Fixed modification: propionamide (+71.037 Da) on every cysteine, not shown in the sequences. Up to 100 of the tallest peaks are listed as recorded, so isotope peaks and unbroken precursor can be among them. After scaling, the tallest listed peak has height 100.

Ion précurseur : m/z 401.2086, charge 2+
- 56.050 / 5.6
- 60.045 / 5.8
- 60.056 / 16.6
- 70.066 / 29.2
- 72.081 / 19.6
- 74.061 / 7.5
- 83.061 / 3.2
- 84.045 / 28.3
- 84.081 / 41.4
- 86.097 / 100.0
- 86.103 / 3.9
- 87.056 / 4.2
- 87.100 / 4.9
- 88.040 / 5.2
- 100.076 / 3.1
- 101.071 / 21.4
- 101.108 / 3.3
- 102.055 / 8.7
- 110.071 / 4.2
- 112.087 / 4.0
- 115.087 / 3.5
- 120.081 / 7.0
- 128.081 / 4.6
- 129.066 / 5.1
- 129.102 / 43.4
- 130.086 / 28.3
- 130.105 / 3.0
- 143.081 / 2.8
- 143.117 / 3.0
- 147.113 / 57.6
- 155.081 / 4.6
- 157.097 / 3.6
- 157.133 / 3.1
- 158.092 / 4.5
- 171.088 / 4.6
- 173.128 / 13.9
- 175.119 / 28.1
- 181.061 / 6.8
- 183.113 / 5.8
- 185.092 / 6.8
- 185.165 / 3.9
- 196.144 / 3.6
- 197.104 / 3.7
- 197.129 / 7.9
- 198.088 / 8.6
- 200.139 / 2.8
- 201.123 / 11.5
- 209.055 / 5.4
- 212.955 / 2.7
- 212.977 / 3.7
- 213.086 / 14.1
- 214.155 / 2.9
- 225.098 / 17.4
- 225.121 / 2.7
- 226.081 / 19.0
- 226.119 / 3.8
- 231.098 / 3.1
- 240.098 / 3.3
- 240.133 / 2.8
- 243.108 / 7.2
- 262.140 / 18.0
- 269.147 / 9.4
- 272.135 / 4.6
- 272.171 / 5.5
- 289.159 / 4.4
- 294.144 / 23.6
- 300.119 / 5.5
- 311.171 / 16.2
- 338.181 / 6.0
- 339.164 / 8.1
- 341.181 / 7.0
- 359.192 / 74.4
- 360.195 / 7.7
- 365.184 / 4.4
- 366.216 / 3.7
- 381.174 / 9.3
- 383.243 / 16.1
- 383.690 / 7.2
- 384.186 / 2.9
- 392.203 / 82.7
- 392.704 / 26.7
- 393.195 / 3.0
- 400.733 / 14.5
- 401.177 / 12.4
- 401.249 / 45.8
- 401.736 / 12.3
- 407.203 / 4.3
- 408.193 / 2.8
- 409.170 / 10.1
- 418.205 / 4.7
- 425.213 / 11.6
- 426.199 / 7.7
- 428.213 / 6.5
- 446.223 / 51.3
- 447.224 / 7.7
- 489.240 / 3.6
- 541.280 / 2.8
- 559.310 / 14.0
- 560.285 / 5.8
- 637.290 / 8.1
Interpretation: QNISPDK (prob. 0.98)
Backbone bonds with an ion: 5 of 6 | Observed mass: 800.403 Da
Assignments: y1 (147.113); y2 (262.140); y3 (359.192); y4 (446.223); y5 (559.310); b2 (243.108); y1-H2O (129.102); y1-NH3 (130.086); y3-H2O (341.181); y4-H2O (428.213); b2-H2O (225.098); b2-NH3 (226.081); b3-H2O (338.181); b3-NH3 (339.164); b4-H2O (425.213); b4-NH3 (426.199); b6-H2O (637.290); a1 (101.071); precursor-H2O^2+ (392.203); internal SP-CO (157.097); internal IS-CO (173.128); internal IS-H2O (183.113); internal SP (185.092); internal IS (201.123); internal PD (213.086); internal SPD (300.119); imm S (60.045); imm P (70.066); imm Q-NH3 (84.045); imm K-NH3 (84.081); imm L/I (86.097); imm N (87.056); imm D (88.040); imm K (101.108); imm L/I isotope (87.100); y1-H2O isotope (130.105); y3 isotope (360.195); precursor-H2O^2+ isotope (392.704); y4 isotope (447.224)

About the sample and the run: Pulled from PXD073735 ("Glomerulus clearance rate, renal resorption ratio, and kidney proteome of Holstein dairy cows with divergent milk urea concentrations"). Sample species: Bos taurus. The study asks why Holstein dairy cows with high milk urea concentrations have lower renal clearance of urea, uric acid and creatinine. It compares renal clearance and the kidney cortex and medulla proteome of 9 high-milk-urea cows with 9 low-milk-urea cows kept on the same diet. Conditions of this sample: strain: German Holstein; material: kidney cortex and medulla; medium: total mixed ration, 15% crude protein. Digestion was done with trypsin. The instrument used was Q Exactive HF.